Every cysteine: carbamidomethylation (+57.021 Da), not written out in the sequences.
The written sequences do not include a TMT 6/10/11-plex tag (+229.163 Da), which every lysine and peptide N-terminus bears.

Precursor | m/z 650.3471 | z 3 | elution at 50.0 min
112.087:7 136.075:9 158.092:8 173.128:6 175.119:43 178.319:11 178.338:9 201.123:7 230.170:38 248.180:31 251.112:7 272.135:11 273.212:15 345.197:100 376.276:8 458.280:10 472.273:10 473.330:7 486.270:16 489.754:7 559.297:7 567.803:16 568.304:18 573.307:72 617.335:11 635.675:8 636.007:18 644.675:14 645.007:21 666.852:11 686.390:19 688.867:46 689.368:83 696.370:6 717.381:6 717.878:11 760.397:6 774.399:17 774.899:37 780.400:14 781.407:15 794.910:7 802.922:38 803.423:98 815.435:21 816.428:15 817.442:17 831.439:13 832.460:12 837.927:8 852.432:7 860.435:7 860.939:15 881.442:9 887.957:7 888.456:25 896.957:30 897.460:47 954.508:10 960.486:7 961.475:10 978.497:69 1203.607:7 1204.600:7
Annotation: 175.12 -> y1 +R, 617.34 -> y5, 780.40 -> y6 +Y, 881.44 -> y7 +T, 978.50 -> y8 +P, 489.75 -> y8++, 567.80 -> y9++ +R, 688.87 -> y11++ +IE, 802.92 -> y13++ +LD, 345.20 -> b1 +N[Deamidated], 458.28 -> b2 +L, 573.31 -> b3 +D, 686.39 -> b4 +I, 815.44 -> b5 +E, 486.27 -> b6++ +R, 666.85 -> b9++ +PTY, 717.38 -> b10++ +T, 774.40 -> b11++ +N, 887.96 -> b13++ +LN, 158.09 -> y1-NH3, 272.14 -> y2-NH3, 960.49 -> y8-H2O, 961.48 -> y8-NH3, 954.51 -> b6-NH3, 644.68 -> precursor-NH3+++, 112.09 -> immonium R-NH3, 136.08 -> immonium Y, 230.17 -> cleaved tag, 568.30 -> y9++ isotope, 645.01 -> precursor-NH3+++ isotope
Best hit: N[Deamidated]LDIERPTYTNLNR
Assignment confidence: 99%
Mods: deamidation on N1; Molecular formula: C81[13C]4H138N23[15N]O28; Calculated monoisotopic mass: 1948.0217 Da; Matched intensity: 53%; Backbone bonds with an ion: 12 of 13; Precursor neutral mass: 1948.019 Da; Order taken from the database: L12-N13

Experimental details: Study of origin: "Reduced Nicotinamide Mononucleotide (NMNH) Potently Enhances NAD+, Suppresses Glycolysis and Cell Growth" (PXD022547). The analysed material came from Homo sapiens. Conditions of this sample: material: cultured cells. Enzyme used for proteolysis: trypsin. Instrument used: Orbitrap Fusion Lumos. Fragmentation used: HCD.